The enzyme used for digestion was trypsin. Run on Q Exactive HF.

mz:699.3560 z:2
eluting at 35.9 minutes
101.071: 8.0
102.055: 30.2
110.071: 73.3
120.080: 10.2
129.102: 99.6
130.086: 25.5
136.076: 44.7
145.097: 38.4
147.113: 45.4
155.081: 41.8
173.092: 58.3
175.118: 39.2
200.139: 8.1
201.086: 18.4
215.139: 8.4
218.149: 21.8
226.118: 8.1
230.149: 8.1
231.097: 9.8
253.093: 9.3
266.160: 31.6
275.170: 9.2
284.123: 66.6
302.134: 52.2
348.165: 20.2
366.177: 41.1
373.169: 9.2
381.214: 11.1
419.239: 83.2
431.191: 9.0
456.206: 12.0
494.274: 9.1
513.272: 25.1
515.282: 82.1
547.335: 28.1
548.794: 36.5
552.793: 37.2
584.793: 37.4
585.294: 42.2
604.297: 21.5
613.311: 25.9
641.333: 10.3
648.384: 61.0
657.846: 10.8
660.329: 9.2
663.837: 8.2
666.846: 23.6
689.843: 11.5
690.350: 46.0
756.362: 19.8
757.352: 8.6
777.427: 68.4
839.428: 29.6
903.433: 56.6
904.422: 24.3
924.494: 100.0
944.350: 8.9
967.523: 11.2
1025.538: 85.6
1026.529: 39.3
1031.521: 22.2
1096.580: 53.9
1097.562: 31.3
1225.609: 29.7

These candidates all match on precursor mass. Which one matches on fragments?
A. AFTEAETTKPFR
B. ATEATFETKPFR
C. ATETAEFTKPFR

B
The b and y ion matches total 5 for A, 16 for B and 12 for C.

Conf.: 99%
Interpreted peaks: imm E = 102.055 | imm F = 120.080 | a2 = 145.097 | b2-H2O = 155.081 | b2 = 173.092 | y1 = 175.118 | int(EA) = 201.086 | int(TK) = 230.149 | int(TE) = 231.097 | b3-H2O = 284.123 | b3 = 302.134 | b4 = 373.169 | y3 = 419.239 | b5-H2O = 456.206 | y8 2+ = 513.272 | y4 = 547.335 | y9 2+ = 548.794 | y10 2+ = 613.311 | y5 = 648.384 | y11 2+ = 663.837 | parent-H2O 2+ = 690.350 | y6 = 777.427 | y7 = 924.494 | y8 = 1025.538 | y9 = 1096.580 | y10 = 1225.609